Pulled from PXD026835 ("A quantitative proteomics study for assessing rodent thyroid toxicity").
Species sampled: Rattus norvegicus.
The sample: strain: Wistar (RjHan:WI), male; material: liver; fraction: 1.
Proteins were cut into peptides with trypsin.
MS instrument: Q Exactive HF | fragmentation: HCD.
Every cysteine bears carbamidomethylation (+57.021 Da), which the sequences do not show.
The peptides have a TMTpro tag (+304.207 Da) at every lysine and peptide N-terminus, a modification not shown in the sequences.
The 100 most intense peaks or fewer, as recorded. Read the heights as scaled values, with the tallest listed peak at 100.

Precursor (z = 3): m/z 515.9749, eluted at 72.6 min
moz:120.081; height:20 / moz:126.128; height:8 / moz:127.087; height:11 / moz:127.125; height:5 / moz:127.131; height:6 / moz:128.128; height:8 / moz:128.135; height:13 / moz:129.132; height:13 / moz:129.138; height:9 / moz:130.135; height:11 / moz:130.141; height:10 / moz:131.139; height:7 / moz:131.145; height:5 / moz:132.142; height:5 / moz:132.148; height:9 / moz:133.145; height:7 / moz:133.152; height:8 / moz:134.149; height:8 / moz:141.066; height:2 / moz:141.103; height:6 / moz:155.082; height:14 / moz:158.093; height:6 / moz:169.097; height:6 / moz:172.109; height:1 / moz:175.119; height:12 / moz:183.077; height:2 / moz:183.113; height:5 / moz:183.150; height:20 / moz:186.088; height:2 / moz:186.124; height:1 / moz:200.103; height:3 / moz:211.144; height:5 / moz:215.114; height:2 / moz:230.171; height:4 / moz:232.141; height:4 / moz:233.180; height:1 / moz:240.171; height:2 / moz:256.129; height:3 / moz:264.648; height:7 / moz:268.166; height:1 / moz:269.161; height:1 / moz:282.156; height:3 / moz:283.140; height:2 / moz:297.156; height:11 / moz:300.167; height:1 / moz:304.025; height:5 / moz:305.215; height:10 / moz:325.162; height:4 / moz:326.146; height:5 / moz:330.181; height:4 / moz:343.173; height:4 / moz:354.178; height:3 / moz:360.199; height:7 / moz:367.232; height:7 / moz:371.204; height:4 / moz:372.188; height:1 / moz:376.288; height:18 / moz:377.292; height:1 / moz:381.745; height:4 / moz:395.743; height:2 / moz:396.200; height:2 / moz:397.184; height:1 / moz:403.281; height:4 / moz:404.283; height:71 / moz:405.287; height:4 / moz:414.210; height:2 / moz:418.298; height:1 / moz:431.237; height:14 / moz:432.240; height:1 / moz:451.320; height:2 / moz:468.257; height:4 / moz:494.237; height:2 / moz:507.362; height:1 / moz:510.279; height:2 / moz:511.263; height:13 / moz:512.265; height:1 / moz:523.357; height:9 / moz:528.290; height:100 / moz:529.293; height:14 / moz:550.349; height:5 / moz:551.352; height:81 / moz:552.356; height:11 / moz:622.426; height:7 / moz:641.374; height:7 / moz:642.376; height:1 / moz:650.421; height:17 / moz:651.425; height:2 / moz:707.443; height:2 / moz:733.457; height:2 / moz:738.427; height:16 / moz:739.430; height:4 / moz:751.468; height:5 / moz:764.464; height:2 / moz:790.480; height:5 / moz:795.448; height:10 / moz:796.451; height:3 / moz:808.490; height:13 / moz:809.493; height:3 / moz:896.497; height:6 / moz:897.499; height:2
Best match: VFVTGPLPAQGR
Conf.: 99%
Alternatives: none
Backbone bonds with an ion: 11 of 11 | Protein: RCG54768, isoform CRA_b (rCG_54768, A6IJ79) | Residues: 16-27 | Protein's organism: Rattus norvegicus | Measured neutral mass: 1544.903 Da | Order taken from the database: none
Fragment matches:
528.290	y5
551.352	b2
404.283	b1
120.081	imm F
183.150	int PL-CO
376.288	a1
650.421	b3
738.427	y7
155.082	int GP
431.237	y4
529.293	y5+i
128.135	tag reporter
808.490	b5
129.132	tag reporter
511.263	y5-NH3
175.119	y1
127.087	int GP-CO
130.135	tag reporter
552.356	b2+i
297.156	int PAQ
795.448	y8
305.215	whole tag
130.141	tag reporter
129.138	tag reporter
523.357	a2
132.148	tag reporter
134.149	tag reporter
128.128	tag reporter
126.128	tag reporter
133.152	tag reporter
133.145	tag reporter
131.139	tag reporter
264.648	y5(2+)
641.374	y6
622.426	a3
360.199	y3
141.103	int PA-CO
169.097	int PA
127.131	tag reporter
896.497	y9
158.093	y1-NH3
132.142	tag reporter
790.480	b5-H2O
131.145	tag reporter
751.468	b4
127.125	tag reporter
211.144	int PL
232.141	y2
343.173	y3-NH3
405.287	b1+i
739.430	y7+i
354.178	int PAQG
200.103	int AQ
796.451	y8+i
256.129	int TGP
809.493	b5+i
215.114	y2-NH3
414.210	y4-NH3
651.425	b3+i
897.499	y9+i
186.088	int QG
733.457	b4-H2O
172.109	int AQ-CO
642.376	y6+i
512.265	y5-NH3+i
432.240	y4+i
377.292	a1+i
268.166	int GPL